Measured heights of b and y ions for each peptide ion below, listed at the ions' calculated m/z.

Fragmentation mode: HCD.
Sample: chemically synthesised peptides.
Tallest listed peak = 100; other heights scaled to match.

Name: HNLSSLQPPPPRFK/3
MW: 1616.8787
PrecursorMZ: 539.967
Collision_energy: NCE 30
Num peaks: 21
147.11 2 y1
252.11 12 b2
322.70 8 y5^2
326.67 6 b6^2
365.19 8 b3
371.22 28 y6^2
390.70 2 b7^2
419.75 77 y7^2
439.23 2 b8^2
450.28 1 y3
452.23 7 b4
539.26 36 b5
547.34 6 y4
627.35 2 y11^2
644.39 39 y5
652.34 31 b6
736.39 1 b13^2
741.44 57 y6
780.40 35 b7
838.49 100 y7
966.55 1 y8

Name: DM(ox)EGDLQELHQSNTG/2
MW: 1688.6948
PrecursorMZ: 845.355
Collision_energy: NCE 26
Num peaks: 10
263.07 100 b2
392.11 46 b3
449.13 33 b4
564.16 51 b5
643.28 65 y6
677.24 42 b6
885.41 56 y8
1013.46 46 y9
1126.55 47 y10
1298.60 43 y12

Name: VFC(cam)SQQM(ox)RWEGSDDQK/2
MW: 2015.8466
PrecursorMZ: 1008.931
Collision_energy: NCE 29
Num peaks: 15
147.11 21 y1
247.14 18 b2
275.17 100 y2
390.20 49 y3
407.17 13 b3
649.28 56 y6
778.32 18 y7
805.85 20 y13^2
885.86 35 y14^2
959.40 44 y15^2
964.40 22 y8
1368.58 46 b10
1512.64 19 b12
1627.66 28 b13
1742.69 91 b14

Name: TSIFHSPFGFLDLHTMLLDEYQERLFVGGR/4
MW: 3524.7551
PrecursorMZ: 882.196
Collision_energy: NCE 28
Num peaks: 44
175.12 20 y1
189.09 15 b2
302.17 15 b3
402.75 8 y7^2
535.30 8 y5
586.30 23 b5
609.31 7 y15^3
612.83 13 y10^2
673.33 47 b6
675.33 12 b12^2
677.35 59 y11^2
688.68 18 y17^3
726.38 27 y18^3
734.86 21 y12^2
770.38 26 b7
791.40 34 y13^2
800.40 20 b14^2
802.41 17 y20^3
822.40 7 b21^3
847.95 27 y14^2
850.93 16 b15^2
851.44 19 y21^3
870.44 23 y22^3
913.47 59 y15^2
917.45 11 b8
919.47 21 y23^3
951.82 53 y24^3
963.99 100 y16^2
972.99 8 b17^2
974.47 14 b9
980.83 30 y25^3
1026.51 14 y26^3
1029.53 18 b18^2
1032.52 57 y17^2
1075.54 7 y27^3
1089.06 23 y18^2
1121.54 17 b10
1146.58 25 y19^2
1151.56 14 b20^2
1203.12 19 y20^2
1349.65 20 b12
1353.69 9 y11
1427.22 11 y24^2
1462.74 12 b13

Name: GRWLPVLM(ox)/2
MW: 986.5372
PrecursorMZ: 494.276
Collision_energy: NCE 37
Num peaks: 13
166.05 100 y1
214.13 13 b2
257.15 1 b4^2
279.14 41 y2
305.68 12 b5^2
355.21 1 b6^2
378.21 1 y3
400.21 10 b3
475.26 5 y4
513.29 34 b4
610.35 8 b5
709.41 40 b6
822.50 10 b7

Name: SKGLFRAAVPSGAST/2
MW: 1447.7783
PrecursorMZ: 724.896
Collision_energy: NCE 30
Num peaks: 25
120.07 4 y1
207.10 17 y2
216.13 9 b2
335.16 2 y4
386.24 2 b4
422.19 3 y5
465.78 6 b9^2
514.31 7 b10^2
519.24 67 y6
557.82 4 b11^2
586.33 13 b12^2
618.31 4 y7
621.85 34 b13^2
665.37 17 b14^2
689.41 2 b6
760.45 1 b7
831.48 9 b8
916.48 3 y10
930.55 100 b9
1063.55 5 y11
1114.64 6 b11
1171.66 7 b12
1176.64 2 y12
1233.66 14 y13
1242.70 15 b13

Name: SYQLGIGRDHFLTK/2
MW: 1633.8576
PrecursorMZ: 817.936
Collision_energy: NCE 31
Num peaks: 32
147.11 23 y1
248.16 64 y2
251.10 30 b2
361.24 45 y3
379.16 62 b3
492.25 9 b4
508.31 28 y4
543.81 3 y9^2
549.27 12 b5
564.28 69 b10^2
572.32 9 y10^2
628.86 19 y11^2
637.82 100 b11^2
645.37 37 y5
662.35 5 b6
692.89 34 y12^2
694.36 61 b12^2
744.88 37 b13^2
760.40 4 y6
774.42 9 y13^2
875.47 7 b8
916.50 4 y7
973.52 40 y8
990.50 57 b9
1086.61 12 y9
1127.56 39 b10
1143.63 70 y10
1256.71 36 y11
1274.63 27 b11
1384.77 9 y12
1387.71 29 b12
1488.76 3 b13

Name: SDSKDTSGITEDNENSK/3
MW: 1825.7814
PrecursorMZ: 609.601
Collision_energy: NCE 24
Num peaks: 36
147.11 3 y1
203.07 10 b2
234.14 6 y2
290.10 1 b3
296.14 1 y5^2
348.19 7 y3
353.65 1 y6^2
389.66 7 b8^2
418.18 11 y7^2
446.21 20 b9^2
468.70 100 y8^2
477.23 6 y4
496.73 47 b10^2
525.24 6 y9^2
533.22 2 b5
553.75 2 y10^2
561.25 5 b11^2
591.27 19 y5
597.27 2 y11^2
618.76 6 b12^2
634.27 3 b6
675.79 2 b13^2
706.30 59 y6
721.30 5 b7
740.31 3 b14^2
769.35 1 y14^2
778.32 67 b8
797.33 2 b15^2
812.87 10 y15^2
835.34 54 y7
840.85 2 b16^2
870.38 1 y16^2
891.41 55 b9
936.39 67 y8
992.45 6 b10
1106.50 1 y10

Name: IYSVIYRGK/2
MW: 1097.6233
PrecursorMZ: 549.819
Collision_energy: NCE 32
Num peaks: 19
147.11 2 y1
204.13 2 y2
277.15 26 b2
318.70 2 y5^2
360.24 3 y3
364.19 10 b3
368.23 3 y6^2
411.75 9 y7^2
463.26 2 b4
476.77 1 b8^2
493.28 14 y8^2
523.30 19 y4
576.34 1 b5
636.38 35 y5
735.45 18 y6
739.40 1 b6
822.48 100 y7
895.50 1 b7
985.55 20 y8